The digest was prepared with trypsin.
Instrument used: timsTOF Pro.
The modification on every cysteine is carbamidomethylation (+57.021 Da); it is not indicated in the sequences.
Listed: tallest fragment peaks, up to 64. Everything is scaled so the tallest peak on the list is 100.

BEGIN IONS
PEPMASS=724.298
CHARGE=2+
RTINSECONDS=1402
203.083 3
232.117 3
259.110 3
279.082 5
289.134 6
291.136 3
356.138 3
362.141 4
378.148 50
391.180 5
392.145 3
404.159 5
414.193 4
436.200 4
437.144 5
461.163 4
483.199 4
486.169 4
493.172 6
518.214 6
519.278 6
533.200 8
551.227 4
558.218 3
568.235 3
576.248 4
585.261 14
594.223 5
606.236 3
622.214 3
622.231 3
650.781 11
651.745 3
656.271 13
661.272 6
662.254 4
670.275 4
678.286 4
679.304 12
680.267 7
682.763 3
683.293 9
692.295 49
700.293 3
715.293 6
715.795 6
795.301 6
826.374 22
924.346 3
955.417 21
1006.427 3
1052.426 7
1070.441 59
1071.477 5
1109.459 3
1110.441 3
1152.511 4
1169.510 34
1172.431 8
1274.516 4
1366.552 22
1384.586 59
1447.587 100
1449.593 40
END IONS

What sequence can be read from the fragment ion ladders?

From precursor m/z 724.298 and charge 2+, the neutral mass comes to 1446.581 Da.

y fragments, read from the C-terminus, starting with one water and one proton (19.018):
y(n) 391.180: +372.162 = tentatively W + W
y(n) 519.278: +128.098 = K
y(n) 679.304: +160.026 = C(+57.02)
y(n) 826.374: +147.070 = F
y(n) 955.417: +129.043 = E
y(n) 1070.441: +115.024 = D
y(n) 1169.510: +99.069 = V
Delta mass, final y ion to intact peptide (MH+): 278.08 = possibly D + Y, or M + M(+15.99)

Stepping through the b ions from the N-terminus, beginning from a proton (1.007):
b2 279.082: +278.075 = possibly D + Y, or M + M(+15.99)
b3 378.148: +99.066 = V
b4 493.172: +115.024 = D
b5 622.214: +129.042 = E
b(n) 1172.431: +550.217 = a gap that this step does not resolve
From the last b ion up to MH+ less water: 257.15 = possibly E + K, or R + T

b 1172.431 plus y 391.180 differs from the neutral mass plus two protons by 115.02 = D

Partial sequence: [278.075 Da]VDEFCKD[257.15 Da].

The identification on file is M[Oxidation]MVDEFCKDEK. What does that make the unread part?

- M[Oxidation]M: calculated 278.076, observed 278.075
- EK: calculated 257.138, observed 257.15
The peptide's calculated mass is 1446.583 Da.

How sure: good
Annotation: 279.08 -> b2 | 378.15 -> b3 | 391.18 -> y3 | 392.15 -> int. DEF | 404.16 -> int. CKD | 436.20 -> int. FCK | 437.14 -> int. EFC | 493.17 -> b4 | 519.28 -> y4 | 533.20 -> int. CKDE | 551.23 -> int. FCKD | 558.22 -> b5-CH4SO | 576.25 -> y9-H2O^2 | 585.26 -> y9^2 | 594.22 -> a5 | 622.21 -> b5 | 650.78 -> y10^2 | 679.30 -> y5 | 692.30 -> parent-CH4SO^2 | 715.29 -> parent-H2O^2 | 715.80 -> parent-NH3^2 | 826.37 -> y6 | 955.42 -> y7 | 1052.43 -> y8-H2O | 1070.44 -> y8 | 1169.51 -> y9 | 1172.43 -> b9 | 1447.59 -> parent